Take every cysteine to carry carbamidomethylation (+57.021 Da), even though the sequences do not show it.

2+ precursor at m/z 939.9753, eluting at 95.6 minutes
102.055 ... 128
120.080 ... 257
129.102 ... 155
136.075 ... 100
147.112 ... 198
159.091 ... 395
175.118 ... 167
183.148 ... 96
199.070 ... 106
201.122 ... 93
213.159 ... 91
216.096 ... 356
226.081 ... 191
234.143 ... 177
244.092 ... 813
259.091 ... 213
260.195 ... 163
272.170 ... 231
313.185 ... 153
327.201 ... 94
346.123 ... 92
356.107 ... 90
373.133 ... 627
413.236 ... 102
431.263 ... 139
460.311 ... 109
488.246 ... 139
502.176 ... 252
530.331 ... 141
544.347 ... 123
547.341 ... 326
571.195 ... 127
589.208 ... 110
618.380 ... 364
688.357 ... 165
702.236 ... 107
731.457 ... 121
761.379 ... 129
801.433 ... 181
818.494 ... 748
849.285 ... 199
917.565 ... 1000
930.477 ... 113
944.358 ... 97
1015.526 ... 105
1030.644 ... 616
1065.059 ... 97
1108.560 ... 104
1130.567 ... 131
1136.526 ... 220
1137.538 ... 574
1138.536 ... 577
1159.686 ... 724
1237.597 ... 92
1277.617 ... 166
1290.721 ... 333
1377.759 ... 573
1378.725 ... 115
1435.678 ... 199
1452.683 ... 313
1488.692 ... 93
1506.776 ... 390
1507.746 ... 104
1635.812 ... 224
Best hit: NEEESMEIVSLASTVLK - very high
Modifications: none
Calculated monoisotopic mass: 1877.9292 Da
Intensity explained: 58%
Cleavages seen: 14 of 16
Observed mass: 1877.936 Da
Residues whose order the peaks leave open: N1-E2, T14-V15
Peaks accounted for: 102.055 -> imm. E | 129.102 -> y1-H2O | 147.112 -> y1 | 201.122 -> SL internal | 213.159 -> IV internal | 216.096 -> a2 | 226.081 -> b2-H2O | 244.092 -> b2 | 259.091 -> EE internal | 260.195 -> y2 | 346.123 -> EES internal | 356.107 -> b3-NH3 | 373.133 -> b3 | 460.311 -> y4 | 502.176 -> b4 | 547.341 -> y5 | 571.195 -> b5-H2O | 589.208 -> b5 | 618.380 -> y6 | 702.236 -> b6-H2O | 731.457 -> y7 | 818.494 -> y8 | 849.285 -> b7 | 917.565 -> y9 | 944.358 -> b8-H2O | 1030.644 -> y10 | 1159.686 -> y11 | 1290.721 -> y12 | 1377.759 -> y13

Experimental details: Organism(s): Marchantia polymorpha. The sample: run type: fraction series; material: thallus with rhizoids; pooled conditions: Tak-1, Tak-2, Mpfer-1, Mpmri-1; extract: strong cation exchange fractionation; fraction: SCX fraction 5. Protease: trypsin. These are HCD spectra acquired on Q Exactive Plus.